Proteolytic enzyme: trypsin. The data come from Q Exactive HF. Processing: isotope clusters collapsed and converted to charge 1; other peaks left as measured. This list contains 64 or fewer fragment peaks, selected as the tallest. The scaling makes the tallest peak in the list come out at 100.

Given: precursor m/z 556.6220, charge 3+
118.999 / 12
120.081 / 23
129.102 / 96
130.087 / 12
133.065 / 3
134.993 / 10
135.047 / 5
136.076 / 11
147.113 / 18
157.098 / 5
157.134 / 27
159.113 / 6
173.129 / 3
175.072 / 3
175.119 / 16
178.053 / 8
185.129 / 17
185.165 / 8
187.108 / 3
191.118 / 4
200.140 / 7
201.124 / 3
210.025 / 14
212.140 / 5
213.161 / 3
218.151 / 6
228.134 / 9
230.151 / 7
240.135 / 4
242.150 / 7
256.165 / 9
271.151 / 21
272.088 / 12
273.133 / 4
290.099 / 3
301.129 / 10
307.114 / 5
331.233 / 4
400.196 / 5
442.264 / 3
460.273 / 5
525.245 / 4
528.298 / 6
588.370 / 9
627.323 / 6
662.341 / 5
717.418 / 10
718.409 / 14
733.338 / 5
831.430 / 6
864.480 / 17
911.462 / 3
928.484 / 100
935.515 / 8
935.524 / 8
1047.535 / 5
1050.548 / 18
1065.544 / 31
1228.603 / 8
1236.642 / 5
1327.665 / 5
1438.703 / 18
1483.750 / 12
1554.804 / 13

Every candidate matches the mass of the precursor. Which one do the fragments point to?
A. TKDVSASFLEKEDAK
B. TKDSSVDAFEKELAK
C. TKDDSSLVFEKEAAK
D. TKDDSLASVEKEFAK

Candidate B. Matched b and y fragment ions: 5 for A, 14 for B, 5 for C and 5 for D.

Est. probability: 99%
Labelled peaks:
y1 147.11
y2 218.15
y3 331.23
y4 460.27
y5 588.37
y6 717.42
y7 864.48
y8 935.52
y9 1050.55
y11 1236.64
y12++ 662.34
y13 1438.70
b2 230.15
b7 733.34
y1-H2O 129.10
y1-NH3 130.09
y2-H2O 200.14
y2-NH3 201.12
y4-H2O 442.26
b2-H2O 212.14
int. DSS-H2O 272.09
int. DSS 290.10
imm(F) 120.08